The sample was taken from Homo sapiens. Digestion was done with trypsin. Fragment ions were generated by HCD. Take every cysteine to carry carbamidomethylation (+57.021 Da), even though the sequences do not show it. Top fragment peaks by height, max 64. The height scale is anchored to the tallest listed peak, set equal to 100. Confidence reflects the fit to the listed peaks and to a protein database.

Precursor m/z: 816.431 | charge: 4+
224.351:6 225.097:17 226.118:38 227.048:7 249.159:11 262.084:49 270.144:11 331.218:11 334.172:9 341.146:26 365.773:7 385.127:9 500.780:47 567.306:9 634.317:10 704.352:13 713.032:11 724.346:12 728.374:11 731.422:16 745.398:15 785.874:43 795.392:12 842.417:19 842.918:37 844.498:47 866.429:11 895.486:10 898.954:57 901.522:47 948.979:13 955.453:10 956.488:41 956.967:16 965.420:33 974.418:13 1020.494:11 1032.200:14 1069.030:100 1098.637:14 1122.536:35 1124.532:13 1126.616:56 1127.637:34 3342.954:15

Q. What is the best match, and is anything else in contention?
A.
* GIYLRQLGPQPQDIIYYEDGVVPTTDRR (0.99)

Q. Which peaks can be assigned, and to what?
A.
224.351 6 none
225.097 17 none
226.118 38 int. PQ
227.048 7 none
249.159 11 none
262.084 49 none
270.144 11 none
331.218 11 y2
334.172 9 b3
341.146 26 int. PQD
365.773 7 none
385.127 9 none
500.780 47 y9²⁺
567.306 9 none
634.317 10 none
704.352 13 y12²⁺
713.032 11 y18³⁺
724.346 12 none
728.374 11 y6-NH3
731.422 16 b6
745.398 15 y6
785.874 43 y13²⁺
795.392 12 none
842.417 19 y14²⁺
842.918 37 y14²⁺+i
844.498 47 b7
866.429 11 none
895.486 10 none
898.954 57 y15²⁺
901.522 47 b8
948.979 13 none
955.453 10 none
956.488 41 y16²⁺
956.967 16 none
965.420 33 none
974.418 13 none
1020.494 11 y17²⁺
1032.200 14 none
1069.030 100 y18²⁺
1098.637 14 a10
1122.536 35 none
1124.532 13 y19-NH3²⁺
1126.616 56 b10
1127.637 34 none
3342.954 15 none

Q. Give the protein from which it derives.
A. T-cell antigen CD7 (CD7, P09564), residues 56 to 83.

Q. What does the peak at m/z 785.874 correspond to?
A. The annotation at m/z 785.874 is y13²⁺, which stands for the last 13 residues (YYEDGVVPTTDRR), charge 2+.